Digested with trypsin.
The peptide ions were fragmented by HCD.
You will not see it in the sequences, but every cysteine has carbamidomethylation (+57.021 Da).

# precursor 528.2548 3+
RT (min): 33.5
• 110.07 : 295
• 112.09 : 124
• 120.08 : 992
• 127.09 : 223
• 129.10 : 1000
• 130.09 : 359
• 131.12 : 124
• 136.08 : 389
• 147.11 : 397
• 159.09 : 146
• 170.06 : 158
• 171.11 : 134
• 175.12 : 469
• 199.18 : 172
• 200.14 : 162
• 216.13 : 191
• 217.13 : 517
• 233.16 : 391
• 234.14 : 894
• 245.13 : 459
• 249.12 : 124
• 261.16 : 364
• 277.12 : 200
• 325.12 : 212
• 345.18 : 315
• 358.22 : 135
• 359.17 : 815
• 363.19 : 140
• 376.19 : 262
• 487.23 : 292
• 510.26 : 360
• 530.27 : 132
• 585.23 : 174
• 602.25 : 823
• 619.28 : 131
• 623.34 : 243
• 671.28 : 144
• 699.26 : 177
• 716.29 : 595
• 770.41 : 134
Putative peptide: RSDQDNPFIFESK
Posterior probability: 99%
Chemical formula: C69H103N19O24 | Precursor error: +0.1 ppm | Share of listed intensity explained: 74% | Cleavages seen: 10 of 12 | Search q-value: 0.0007 | Termini: one end was not made by the enzyme
Fragment ions:
112.09  R-NH3 immonium
120.08  F immonium
129.10  y1-H2O
130.09  y1-NH3
147.11  y1
216.13  y2-H2O
217.13  internal PF-CO
233.16  internal FI-CO
234.14  y2
245.13  internal PF
249.12  internal FE-CO
261.16  internal FI
277.12  internal FE
345.18  y3-H2O
359.17  b3
363.19  y3
487.23  b4
510.26  y4
585.23  b5-NH3
602.25  b5
623.34  y5
716.29  b6
770.41  y6